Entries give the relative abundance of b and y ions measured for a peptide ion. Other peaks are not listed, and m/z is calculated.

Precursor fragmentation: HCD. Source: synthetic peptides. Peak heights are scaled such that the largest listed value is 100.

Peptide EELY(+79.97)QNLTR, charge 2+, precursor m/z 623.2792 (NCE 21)
175.119 ... 11 y1+
259.092 ... 15 b2+
276.167 ... 31 y2+
372.177 ... 4 b3+
389.251 ... 13 y3+
437.695 ... 3 y6++
494.237 ... 100 y7++
503.294 ... 26 y4+
558.758 ... 3 y8++
615.206 ... 3 b4+
631.352 ... 37 y5+
743.265 ... 2 b5+
874.382 ... 43 y6+
970.392 ... 3 b7+
987.466 ... 18 y7+

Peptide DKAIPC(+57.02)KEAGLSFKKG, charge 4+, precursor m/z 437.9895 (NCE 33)
204.134 ... 76 y2+
240.152 ... 11 y4++
244.129 ... 33 b2+
246.150 ... 2 y7+++
283.668 ... 48 y5++
315.166 ... 49 b3+
332.229 ... 41 y3+
340.211 ... 8 y6++
355.541 ... 3 y10+++
368.721 ... 11 y7++
404.240 ... 16 y8++
407.218 ... 2 b7++
408.885 ... 1 y11+++
428.250 ... 77 b4+
441.236 ... 100 y12+++
468.761 ... 12 y9++
471.739 ... 5 b8++
478.931 ... 4 y13+++
479.298 ... 32 y4+
502.610 ... 2 y14+++
525.303 ... 7 b5+
532.809 ... 18 y10++
535.769 ... 7 b10++
545.308 ... 1 y15+++
566.330 ... 56 y5+
612.824 ... 19 y11++
661.350 ... 62 y12++
679.414 ... 3 y6+
685.334 ... 4 b6+
736.435 ... 7 y7+
807.472 ... 7 y8+
936.515 ... 6 y9+
1064.610 ... 3 y10+

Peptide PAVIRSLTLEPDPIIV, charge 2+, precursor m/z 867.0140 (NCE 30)
169.097 ... 8 b2+
231.170 ... 27 y2+
268.166 ... 5 b3+
441.307 ... 21 y4+
537.351 ... 4 b5+
540.824 ... 40 b10++
589.351 ... 7 b11++
624.383 ... 3 b6+
646.864 ... 37 b12++
653.387 ... 19 y6+
695.390 ... 58 b13++
737.467 ... 12 b7+
751.932 ... 16 b14++
838.515 ... 13 b8+
951.599 ... 32 b9+
1080.641 ... 100 b10+
1292.721 ... 76 b12+
1502.858 ... 19 b14+

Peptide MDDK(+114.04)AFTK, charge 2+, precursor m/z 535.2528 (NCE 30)
147.113 ... 28 y1+
247.075 ... 25 b2+
248.160 ... 33 y2+
362.102 ... 7 b3+
395.229 ... 21 y3+
412.219 ... 6 y6++
466.266 ... 28 y4+
469.733 ... 13 y7++
604.240 ... 4 b4+
675.277 ... 8 b5+
708.404 ... 22 y5+
822.345 ... 7 b6+
823.431 ... 55 y6+
938.458 ... 100 y7+